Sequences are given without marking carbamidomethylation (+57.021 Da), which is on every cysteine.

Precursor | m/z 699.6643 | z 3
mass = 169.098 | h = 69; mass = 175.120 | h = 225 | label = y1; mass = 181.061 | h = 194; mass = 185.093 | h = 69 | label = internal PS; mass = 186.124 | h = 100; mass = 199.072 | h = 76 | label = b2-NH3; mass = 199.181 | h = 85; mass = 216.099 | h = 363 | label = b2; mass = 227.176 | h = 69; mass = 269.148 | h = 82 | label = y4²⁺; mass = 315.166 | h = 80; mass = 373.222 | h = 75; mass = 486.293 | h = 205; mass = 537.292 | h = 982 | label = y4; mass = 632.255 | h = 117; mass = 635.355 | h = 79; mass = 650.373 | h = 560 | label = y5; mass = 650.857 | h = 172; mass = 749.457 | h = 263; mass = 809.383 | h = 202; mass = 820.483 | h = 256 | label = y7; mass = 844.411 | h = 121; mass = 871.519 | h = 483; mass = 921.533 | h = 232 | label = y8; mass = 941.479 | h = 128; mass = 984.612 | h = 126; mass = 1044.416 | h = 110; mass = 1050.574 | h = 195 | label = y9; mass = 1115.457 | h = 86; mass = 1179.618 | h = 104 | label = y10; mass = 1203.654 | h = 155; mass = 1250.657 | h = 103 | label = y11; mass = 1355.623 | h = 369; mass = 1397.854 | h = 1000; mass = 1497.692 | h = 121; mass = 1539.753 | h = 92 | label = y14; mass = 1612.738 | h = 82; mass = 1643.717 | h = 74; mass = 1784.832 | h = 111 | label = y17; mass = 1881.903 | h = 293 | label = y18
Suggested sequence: SQPSSASSDAEETAVLPQHR (very high, 99%)
Modified residues: none
Precursor mass error: -2.8 ppm
Intensity explained: 45%
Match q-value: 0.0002
Protein match: Thymidylate kinase (tmk1, A0ABY3Z2K3)
Position in protein: 924-943

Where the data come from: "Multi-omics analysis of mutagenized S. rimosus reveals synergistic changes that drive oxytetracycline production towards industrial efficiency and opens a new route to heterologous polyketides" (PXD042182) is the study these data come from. The sample was sourced from Streptomyces rimosus subsp. rimosus. Conditions of this sample: material: cells. Enzymatic digestion was performed using trypsin. MS used: Q Exactive HF. Fragment peaks have been charge-reduced to 1+ wherever their charge could be determined.